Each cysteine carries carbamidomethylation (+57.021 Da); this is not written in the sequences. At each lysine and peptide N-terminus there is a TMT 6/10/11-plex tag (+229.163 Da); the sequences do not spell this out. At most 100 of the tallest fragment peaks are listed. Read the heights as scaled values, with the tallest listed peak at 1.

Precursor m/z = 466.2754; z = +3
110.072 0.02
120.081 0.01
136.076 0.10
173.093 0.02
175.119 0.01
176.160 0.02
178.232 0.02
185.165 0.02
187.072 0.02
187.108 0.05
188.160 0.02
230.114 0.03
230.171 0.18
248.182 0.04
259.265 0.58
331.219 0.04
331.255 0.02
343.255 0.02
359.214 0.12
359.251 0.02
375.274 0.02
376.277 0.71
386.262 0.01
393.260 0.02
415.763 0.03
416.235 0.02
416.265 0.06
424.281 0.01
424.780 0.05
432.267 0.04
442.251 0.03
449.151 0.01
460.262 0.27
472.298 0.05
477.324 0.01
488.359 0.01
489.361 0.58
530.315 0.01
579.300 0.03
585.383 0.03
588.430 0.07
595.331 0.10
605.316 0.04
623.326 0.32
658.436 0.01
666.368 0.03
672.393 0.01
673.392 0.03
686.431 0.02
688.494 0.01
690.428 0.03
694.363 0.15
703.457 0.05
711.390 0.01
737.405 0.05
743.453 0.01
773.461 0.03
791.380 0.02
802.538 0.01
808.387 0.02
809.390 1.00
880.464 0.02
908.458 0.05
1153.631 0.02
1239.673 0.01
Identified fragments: 376.277: y1+ +K, 489.361: y2+ +I, 588.430: y3+ +V, 703.457: y4+ +D, 359.214: b1+ +E, 460.262: b2+ +T, 623.326: b3+ +Y, 694.363: b4+ +A, 809.390: b5+ +D, 908.458: b6+ +V, 359.251: y1-NH3+, 686.431: y4-NH3+, 442.251: b2-H2O+, 605.316: b3-H2O+, 791.380: b5-H2O+, 331.219: a1+, 432.267: a2+, 595.331: a3+, 666.368: a4+, 880.464: a6+, 187.072: internal AD, 136.076: imm. Y, 230.171: whole tag
Likeliest peptide: ETYADVIK
Confidence in the match: firm
Not ruled out: n/a
Error: +2.0 ppm | Share of listed intensity explained: 72% | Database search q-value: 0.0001 | From protein: Phosphoglycerate kinase (pgk, P40924) | Position in protein: 301-308 | Taxon: Bacillus subtilis | Stretches of unproven order: none

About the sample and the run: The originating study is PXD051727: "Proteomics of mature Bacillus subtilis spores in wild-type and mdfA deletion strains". The sample under study is from Bacillus subtilis PY79. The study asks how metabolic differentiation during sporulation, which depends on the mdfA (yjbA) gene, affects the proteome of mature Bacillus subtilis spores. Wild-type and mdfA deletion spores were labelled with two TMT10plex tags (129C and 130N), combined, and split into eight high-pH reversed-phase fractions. Recorded for this sample: strain: PY79; material: mature spores; extract: high pH reversed-phase peptide fraction; fraction: 3. Proteins were digested with trypsin. For these measurements the instrument was Orbitrap Fusion.